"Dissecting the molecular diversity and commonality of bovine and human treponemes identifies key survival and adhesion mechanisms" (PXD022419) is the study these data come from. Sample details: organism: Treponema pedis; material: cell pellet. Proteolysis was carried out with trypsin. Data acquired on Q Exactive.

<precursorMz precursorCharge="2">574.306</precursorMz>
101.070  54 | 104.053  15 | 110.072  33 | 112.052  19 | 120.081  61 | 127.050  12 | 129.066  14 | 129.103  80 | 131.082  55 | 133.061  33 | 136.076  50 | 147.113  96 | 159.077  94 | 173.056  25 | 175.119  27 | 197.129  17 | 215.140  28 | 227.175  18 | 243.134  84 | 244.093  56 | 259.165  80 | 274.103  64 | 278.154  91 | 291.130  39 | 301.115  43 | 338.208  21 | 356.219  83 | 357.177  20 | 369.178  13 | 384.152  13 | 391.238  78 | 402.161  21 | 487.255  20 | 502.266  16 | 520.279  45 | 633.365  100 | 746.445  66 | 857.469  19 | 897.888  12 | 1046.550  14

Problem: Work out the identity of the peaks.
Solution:
y1 +K: 147.113
y2 +M: 278.154
y3 +L: 391.238
y4 +E: 520.279
y5 +L: 633.365
y6 +I: 746.445
y9 +GDQ: 1046.550
b2 +TG: 159.077
b3 +D: 274.103
b4 +Q: 402.161
y1-H2O: 129.103
y4-H2O: 502.266
y7-NH3: 857.469
b4-H2O: 384.152
a2: 131.082
int(GD): 173.056
int(LE-CO): 215.140
int(IL): 227.175
int(LE): 243.134
int(DQ): 244.093
int(GDQ): 301.115
int(ILE-H2O): 338.208
int(ILE): 356.219
int(DQI): 357.177
int(LELM): 487.255
Q immonium: 101.070
M immonium: 104.053

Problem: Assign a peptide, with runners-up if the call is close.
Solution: TGDQILELMK (0.99)